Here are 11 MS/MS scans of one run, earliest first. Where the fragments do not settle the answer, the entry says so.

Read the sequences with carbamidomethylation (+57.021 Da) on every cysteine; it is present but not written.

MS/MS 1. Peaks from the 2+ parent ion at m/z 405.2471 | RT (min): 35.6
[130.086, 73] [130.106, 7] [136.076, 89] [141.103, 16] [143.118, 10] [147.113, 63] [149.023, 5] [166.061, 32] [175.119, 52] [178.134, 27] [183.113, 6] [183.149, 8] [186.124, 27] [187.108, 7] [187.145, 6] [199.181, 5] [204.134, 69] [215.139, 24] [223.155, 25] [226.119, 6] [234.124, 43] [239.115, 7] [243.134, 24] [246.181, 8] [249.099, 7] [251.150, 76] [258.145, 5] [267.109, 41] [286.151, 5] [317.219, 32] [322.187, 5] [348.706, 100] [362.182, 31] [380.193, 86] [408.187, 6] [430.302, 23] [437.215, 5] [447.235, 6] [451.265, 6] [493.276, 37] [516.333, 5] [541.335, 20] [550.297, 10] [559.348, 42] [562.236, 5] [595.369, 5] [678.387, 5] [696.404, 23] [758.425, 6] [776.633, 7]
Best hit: LHELGIK 0.60; else HLELGIK 0.15
The order of two neighbouring residues is in doubt.
Ions assigned (first sequence): {"y1-NH3": 130.086, "y1": 147.113, "int. EL-CO": 215.139, "a2": 223.155, "int. HE-CO": 239.115, "int. EL": 243.134, "int. HE-H2O": 249.099, "b2": 251.150, "int. HE": 267.109, "y3": 317.219, "y6(2+)": 348.706, "b3-H2O": 362.182, "b3": 380.193, "y4": 430.302, "int. HELG": 437.215, "b4": 493.276, "y5-H2O": 541.335, "b5": 550.297, "y5": 559.348, "y6-H2O": 678.387, "y6": 696.404}

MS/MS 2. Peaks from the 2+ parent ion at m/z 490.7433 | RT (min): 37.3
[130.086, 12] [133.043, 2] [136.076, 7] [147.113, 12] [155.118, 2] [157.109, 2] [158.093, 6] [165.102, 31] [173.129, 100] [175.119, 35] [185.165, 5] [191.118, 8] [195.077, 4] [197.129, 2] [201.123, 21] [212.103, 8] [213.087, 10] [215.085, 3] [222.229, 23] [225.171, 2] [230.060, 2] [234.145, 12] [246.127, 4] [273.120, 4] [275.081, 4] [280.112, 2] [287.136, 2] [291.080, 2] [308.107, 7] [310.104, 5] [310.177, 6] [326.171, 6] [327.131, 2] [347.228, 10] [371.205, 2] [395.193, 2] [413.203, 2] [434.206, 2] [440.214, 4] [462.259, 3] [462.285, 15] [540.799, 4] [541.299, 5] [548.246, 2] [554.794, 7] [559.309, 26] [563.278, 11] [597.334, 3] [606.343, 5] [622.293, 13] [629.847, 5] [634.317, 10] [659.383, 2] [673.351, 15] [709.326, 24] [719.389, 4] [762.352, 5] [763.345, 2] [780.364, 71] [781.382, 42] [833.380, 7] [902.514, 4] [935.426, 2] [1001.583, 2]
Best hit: SIASGNFER 0.80
Ions assigned: {"y1-H2O": 157.109, "y1-NH3": 158.093, "a2": 173.129, "y1": 175.119, "b2": 201.123, "y2-NH3": 287.136, "y3-NH3": 434.206, "y4-NH3": 548.246, "y5": 622.293, "y6": 709.326, "y7-H2O": 762.352, "y7": 780.364}

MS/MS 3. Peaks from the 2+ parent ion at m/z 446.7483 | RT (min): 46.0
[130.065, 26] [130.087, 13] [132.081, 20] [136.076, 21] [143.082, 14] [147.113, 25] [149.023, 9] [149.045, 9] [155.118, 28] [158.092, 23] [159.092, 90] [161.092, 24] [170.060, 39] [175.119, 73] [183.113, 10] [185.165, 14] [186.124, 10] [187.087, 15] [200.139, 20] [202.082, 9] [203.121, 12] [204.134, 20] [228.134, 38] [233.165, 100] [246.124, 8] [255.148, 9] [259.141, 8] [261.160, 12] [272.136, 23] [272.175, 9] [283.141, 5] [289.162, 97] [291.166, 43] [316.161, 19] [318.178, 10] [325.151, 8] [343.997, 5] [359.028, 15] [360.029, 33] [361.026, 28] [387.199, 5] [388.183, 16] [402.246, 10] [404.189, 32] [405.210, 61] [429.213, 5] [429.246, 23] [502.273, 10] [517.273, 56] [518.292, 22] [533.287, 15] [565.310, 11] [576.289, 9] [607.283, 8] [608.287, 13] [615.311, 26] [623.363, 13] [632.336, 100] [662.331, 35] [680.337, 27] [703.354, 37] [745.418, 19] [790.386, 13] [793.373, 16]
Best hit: FINLNSGK 0.99
Modifications: none
Bond coverage: 7 of 7
Species: Cajanus cajan
Ions assigned: {"y1-NH3": 130.087, "y1": 147.113, "y2-H2O": 186.124, "y2": 204.134, "a2": 233.165, "b2": 261.160, "y3": 291.166, "y4-H2O": 387.199, "y4-NH3": 388.183, "y4": 405.210, "y5": 518.292, "y6-NH3": 615.311, "y6": 632.336, "y7": 745.418}

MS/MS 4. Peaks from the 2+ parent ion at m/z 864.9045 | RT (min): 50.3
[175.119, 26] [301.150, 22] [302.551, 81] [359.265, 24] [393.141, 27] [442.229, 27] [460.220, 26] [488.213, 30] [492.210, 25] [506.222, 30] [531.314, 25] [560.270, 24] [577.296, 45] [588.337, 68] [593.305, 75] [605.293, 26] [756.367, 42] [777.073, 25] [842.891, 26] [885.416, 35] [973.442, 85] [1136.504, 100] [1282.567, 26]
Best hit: AGGLMREEEYPYTGR 0.90
Modifications: none
Bond coverage: 4 of 14
Species: Cajanus cajan
Ions assigned: {"y1": 175.119, "y5": 593.305, "y6": 756.367, "y7": 885.416, "b9": 973.442, "b10": 1136.504, "y10-NH3": 1282.567}

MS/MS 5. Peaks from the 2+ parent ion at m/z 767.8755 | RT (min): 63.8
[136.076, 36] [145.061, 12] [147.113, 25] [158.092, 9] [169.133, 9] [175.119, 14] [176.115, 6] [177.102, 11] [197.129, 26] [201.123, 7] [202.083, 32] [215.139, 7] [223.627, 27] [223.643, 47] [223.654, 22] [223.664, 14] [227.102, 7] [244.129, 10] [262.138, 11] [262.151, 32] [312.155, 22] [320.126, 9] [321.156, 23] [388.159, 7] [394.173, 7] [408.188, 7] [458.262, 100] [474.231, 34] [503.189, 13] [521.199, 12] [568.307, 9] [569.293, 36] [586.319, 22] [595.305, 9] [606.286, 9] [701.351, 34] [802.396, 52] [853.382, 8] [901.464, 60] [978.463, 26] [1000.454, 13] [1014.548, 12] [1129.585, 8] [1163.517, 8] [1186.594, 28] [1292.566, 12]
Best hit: no confident match

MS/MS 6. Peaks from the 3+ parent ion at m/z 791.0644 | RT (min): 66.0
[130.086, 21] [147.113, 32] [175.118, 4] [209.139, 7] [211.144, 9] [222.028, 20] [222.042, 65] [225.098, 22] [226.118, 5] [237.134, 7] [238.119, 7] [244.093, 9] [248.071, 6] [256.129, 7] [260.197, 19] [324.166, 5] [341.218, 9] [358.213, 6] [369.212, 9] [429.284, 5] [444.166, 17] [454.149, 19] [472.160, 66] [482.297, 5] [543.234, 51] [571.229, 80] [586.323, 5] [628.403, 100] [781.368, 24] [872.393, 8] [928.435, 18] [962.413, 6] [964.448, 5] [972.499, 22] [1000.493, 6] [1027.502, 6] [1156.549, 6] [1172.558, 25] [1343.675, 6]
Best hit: no confident match

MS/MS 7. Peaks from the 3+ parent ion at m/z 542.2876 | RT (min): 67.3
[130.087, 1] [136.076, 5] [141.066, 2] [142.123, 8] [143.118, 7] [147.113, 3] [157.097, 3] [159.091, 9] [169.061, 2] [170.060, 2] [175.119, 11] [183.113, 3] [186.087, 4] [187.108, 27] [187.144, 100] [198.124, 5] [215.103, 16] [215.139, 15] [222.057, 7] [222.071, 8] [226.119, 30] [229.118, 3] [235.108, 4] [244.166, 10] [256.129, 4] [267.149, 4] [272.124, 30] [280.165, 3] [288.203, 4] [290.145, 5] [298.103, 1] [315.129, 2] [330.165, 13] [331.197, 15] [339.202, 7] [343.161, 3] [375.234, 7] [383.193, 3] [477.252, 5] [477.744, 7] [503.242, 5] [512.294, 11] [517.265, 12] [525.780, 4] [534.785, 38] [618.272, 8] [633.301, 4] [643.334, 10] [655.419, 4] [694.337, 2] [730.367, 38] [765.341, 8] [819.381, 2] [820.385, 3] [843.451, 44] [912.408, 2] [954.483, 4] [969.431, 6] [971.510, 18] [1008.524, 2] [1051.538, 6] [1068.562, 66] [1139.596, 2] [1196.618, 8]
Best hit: no confident match

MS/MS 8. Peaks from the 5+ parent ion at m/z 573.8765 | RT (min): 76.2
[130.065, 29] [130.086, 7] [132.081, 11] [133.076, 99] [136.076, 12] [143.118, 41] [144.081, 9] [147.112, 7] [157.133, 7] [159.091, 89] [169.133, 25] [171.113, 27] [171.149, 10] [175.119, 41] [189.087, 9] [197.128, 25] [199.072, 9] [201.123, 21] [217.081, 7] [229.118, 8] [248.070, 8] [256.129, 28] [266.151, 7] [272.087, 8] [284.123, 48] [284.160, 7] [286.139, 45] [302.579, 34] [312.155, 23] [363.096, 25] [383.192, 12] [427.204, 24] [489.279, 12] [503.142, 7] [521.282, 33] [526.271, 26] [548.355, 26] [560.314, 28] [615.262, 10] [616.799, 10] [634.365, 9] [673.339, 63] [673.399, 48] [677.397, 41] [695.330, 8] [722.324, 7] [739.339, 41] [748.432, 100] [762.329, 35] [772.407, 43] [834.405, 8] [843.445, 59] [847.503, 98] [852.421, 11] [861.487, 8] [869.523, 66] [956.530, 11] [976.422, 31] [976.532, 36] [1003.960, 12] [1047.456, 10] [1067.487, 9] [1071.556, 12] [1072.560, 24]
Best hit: unassigned
Seems to contain ions of: ESLASCDIAVFVHDR (3+), giving y1 175.119, b2 217.081, y3 427.204, y4 526.271, y5 673.339, y6 772.407, y7 843.445, y8 956.530, y9 1071.556

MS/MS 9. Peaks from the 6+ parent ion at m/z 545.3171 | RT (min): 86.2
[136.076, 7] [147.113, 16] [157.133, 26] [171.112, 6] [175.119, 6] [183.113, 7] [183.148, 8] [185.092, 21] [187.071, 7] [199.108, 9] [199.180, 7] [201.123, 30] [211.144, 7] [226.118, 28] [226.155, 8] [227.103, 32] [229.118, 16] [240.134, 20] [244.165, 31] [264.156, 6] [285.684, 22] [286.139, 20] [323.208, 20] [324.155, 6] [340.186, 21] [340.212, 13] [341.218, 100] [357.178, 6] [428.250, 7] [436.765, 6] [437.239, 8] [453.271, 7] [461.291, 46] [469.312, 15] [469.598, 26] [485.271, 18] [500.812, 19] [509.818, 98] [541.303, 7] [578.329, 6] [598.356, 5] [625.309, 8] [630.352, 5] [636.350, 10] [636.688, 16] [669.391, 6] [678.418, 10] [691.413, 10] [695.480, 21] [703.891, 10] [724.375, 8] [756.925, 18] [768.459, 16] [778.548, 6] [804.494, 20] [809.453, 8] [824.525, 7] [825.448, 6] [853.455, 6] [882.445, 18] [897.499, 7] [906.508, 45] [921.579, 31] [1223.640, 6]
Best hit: no reliable match
Seems to contain ions of: ALKDGIAVEKPIYNHVTGLLDPPELIKPPK (6+), giving y1 147.113, y2 244.165, y3 341.218, b4 428.250, y4 469.312, b5 485.271, b6 598.356, b7 669.391, y6 695.480, b8 768.459, y7 824.525, b9 897.499, y8 921.579

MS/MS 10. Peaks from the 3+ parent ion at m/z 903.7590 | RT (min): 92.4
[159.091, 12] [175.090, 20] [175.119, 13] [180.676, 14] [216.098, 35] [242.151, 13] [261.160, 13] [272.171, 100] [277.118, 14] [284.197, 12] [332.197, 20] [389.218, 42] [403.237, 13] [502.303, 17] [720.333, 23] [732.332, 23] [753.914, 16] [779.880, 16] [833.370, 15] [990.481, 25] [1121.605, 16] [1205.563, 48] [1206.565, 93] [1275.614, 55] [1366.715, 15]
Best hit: no reliable match

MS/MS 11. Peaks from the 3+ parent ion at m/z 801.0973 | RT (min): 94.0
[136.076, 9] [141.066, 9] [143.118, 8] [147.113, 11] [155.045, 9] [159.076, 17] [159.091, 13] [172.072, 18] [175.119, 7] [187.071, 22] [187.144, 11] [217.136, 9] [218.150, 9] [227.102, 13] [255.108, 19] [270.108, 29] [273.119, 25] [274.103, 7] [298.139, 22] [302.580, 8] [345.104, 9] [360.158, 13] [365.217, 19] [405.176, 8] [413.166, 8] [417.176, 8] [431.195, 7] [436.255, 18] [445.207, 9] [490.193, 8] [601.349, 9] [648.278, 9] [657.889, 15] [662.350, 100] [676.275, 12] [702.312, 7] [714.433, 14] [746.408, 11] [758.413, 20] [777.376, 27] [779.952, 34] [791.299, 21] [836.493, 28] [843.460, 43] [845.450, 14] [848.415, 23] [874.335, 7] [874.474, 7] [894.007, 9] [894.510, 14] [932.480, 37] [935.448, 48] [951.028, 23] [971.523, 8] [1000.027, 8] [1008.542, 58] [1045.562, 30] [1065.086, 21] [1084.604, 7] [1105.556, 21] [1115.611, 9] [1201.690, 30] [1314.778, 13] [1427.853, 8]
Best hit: not identified
Seems to contain ions of: GEFPGDYGWDTAGLSADPEAFAK (3+), giving y1 147.113, b2 187.071, y2 218.150, y3 365.217, b4 431.195, y4 436.255, y6 662.350, y7 777.376, y8 848.415, y9 935.448, y11 1105.556

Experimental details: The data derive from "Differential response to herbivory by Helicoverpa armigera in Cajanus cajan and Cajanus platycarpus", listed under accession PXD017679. The sample was taken from Cajanus cajan. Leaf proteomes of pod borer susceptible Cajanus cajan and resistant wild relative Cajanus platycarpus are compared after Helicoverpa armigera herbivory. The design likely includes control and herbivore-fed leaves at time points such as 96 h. Experimental condition: material: leaf. Peptides were generated by digestion with trypsin. Instrument = Q Exactive HF.